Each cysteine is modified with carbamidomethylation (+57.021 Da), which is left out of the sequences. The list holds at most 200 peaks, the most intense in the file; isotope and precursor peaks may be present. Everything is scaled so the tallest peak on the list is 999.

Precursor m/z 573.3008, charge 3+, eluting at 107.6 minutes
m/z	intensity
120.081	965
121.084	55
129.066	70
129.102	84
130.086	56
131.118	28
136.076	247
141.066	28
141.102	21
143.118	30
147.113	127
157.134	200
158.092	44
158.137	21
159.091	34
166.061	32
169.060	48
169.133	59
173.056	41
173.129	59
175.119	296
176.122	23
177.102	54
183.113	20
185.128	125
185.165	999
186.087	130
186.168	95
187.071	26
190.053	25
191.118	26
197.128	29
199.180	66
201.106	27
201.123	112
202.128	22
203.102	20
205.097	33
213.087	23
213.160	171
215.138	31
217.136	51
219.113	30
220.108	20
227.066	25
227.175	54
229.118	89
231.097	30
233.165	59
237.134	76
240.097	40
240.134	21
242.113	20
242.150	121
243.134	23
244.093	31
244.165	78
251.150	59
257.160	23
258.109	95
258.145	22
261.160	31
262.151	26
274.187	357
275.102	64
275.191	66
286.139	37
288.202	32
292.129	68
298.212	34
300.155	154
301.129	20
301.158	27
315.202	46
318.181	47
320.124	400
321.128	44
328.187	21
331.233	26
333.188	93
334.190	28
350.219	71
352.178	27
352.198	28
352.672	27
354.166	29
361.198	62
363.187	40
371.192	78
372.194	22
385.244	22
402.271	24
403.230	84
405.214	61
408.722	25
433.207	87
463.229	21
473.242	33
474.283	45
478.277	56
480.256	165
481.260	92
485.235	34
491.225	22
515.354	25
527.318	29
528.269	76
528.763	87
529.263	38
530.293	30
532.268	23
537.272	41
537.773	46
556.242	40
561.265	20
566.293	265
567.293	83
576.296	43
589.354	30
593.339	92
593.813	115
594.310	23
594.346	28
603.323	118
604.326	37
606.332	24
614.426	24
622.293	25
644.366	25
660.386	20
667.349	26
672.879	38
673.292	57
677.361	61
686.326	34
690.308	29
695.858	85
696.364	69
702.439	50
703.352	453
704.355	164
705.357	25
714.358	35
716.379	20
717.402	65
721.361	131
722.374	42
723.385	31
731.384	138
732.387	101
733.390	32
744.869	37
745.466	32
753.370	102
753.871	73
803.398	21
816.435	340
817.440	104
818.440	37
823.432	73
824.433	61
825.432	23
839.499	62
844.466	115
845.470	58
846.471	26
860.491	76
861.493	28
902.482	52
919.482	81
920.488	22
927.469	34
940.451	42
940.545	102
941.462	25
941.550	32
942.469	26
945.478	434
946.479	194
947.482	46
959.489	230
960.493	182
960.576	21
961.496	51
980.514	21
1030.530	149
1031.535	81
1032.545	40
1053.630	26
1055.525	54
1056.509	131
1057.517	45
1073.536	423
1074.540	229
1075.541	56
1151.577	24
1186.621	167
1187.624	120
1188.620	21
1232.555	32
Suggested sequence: VIDGFLQELHYEVR - near certain, 99%
Mass error: -1.7 ppm; Explained intensity: 59%; Observed mass: 1716.881 Da; Order not shown by the fragments: V1-I2
Annotated peaks: 185.165 (a2); 120.081 (Imm-F); 703.352 (y5); 945.478 (y7); 1073.536 (y8); 320.124 (DGF internal); 274.187 (y2); 816.435 (y6); 175.119 (y1); 566.293 (y4); 136.076 (Imm-Y); 1074.540 (y8 13C); 946.479 (y7 13C); 213.160 (b2); 1186.621 (y9); 704.355 (y5 13C); 1056.509 (y8-NH3); 242.150 (LQ internal); 1187.624 (y9 13C); 593.813 (y9(2+)); 201.123 (ID-CO internal); 817.440 (y6 13C); 753.370 (y12(2+)); 258.109 (QE internal); 186.168 (a2 13C); 229.118 (ID internal); 433.207 (IDGF internal); 528.763 (y8-NH3(2+)); 695.858 (y11(2+)); 403.230 (y3); 567.293 (y4 13C); 371.192 (LQE internal); 528.269 (y8-H2O(2+)); 753.871 (y12(2+) 13C); 696.364 (y11(2+) 13C); 275.191 (y2 13C); 251.150 (LH internal); 233.165 (FL-CO internal); 1075.541 (y8 13C2); 121.084 (Imm-F 13C); 177.102 (GF-CO internal); 1055.525 (y8-H2O); 318.181 (GFL internal); 947.482 (y7 13C2); 537.773 (y8(2+) 13C); 1057.517 (y8-NH3 13C); 158.092 (y1-NH3); 321.128 (DGF internal 13C); 537.272 (y8(2+)); 173.056 (DG internal); 240.097 (QE-H2O internal); 529.263 (y8-NH3(2+) 13C); 818.440 (y6 13C2); 286.139 (IDG internal); 927.469 (y7-H2O); 686.326 (y5-NH3); 473.242 (y7(2+)); 205.097 (GF internal); 261.160 (FL internal); 215.138 (EL-CO internal); 352.178 (y5(2+)); 667.349 (y10(2+)); 705.357 (y5 13C2); 408.722 (y6(2+)); 176.122 (y1 13C); 257.160 (y2-NH3); 594.310 (y9(2+) 13C); 243.134 (EL internal); 372.194 (LQE internal 13C); 202.128 (ID-CO internal 13C); 1188.620 (y9 13C2); 328.187 (b3); 301.129 (HY internal)

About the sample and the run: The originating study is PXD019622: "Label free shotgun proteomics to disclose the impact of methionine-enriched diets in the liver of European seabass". The sample derives from Dicentrarchus labrax. Digestion: trypsin. Instrument | Q Exactive.